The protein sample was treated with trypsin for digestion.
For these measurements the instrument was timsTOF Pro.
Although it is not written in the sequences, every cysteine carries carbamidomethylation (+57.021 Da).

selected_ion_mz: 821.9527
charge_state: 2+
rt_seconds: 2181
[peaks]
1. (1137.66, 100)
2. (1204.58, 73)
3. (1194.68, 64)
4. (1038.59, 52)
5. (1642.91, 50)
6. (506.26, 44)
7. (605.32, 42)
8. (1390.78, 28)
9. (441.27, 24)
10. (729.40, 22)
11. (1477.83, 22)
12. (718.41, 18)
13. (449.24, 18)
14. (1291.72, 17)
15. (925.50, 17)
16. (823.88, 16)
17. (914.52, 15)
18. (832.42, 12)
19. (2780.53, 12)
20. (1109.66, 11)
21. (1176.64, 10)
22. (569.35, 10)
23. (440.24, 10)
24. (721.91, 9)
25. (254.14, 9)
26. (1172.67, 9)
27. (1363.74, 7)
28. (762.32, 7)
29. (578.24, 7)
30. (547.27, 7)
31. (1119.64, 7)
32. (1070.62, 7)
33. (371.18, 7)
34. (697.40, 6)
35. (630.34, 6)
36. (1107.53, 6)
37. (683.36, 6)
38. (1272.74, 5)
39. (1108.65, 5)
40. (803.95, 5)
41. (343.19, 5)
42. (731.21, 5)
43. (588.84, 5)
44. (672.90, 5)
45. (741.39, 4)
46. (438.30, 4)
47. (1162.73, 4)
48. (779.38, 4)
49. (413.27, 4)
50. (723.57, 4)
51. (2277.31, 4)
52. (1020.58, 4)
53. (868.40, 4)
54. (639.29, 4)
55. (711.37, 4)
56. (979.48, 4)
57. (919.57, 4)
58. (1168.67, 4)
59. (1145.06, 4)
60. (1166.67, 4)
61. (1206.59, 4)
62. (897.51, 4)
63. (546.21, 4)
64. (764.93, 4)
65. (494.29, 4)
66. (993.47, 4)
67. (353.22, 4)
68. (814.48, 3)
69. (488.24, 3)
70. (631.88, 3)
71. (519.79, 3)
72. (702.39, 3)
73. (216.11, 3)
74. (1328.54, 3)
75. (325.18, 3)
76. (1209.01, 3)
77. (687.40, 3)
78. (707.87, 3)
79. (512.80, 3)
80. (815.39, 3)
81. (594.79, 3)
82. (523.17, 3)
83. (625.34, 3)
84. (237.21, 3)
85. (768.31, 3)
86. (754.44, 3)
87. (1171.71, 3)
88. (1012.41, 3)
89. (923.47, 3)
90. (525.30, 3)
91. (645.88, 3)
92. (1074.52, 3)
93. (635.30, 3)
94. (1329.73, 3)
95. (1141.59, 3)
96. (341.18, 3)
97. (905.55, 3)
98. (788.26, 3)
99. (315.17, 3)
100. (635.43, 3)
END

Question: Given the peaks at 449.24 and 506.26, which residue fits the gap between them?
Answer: Observed difference: 57.02. Matching residue: glycine (G). Residue mass: 57.02.

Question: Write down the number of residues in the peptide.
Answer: 16 residues in total.

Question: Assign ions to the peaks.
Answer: {"449.24": "y4", "506.26": "y5 +G", "605.32": "y6 +V", "718.41": "y7 +L", "914.52": "y9 +PV", "1070.62": "y10 +R", "1272.74": "y12 +TT", "721.91": "y14^2 +GI", "371.18": "b4", "729.40": "b7 +TTR", "925.50": "b9 +PV", "1038.59": "b10 +L", "519.79": "b10^2", "1137.66": "b11 +V", "1194.68": "b12 +G", "1291.72": "b13 +P", "1390.78": "b14 +V", "1477.83": "b15 +S", "488.24": "y5-H2O", "711.37": "b7-H2O", "1020.58": "b10-H2O", "1119.64": "b11-H2O", "588.84": "b12-H2O^2", "687.40": "b14-NH3^2", "897.51": "a9", "1109.66": "a11", "1642.91": "parent", "353.22": "internal-VGPV"}

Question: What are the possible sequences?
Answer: EAGITTRPVLVGPVSF - 0.99

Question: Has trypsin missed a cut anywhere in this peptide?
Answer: None present.

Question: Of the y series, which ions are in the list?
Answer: y4, y5, y6, y7, y9, y10, y12 and y14.

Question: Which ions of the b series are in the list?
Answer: b4, b7, b9, b10, b11, b12, b13, b14 and b15.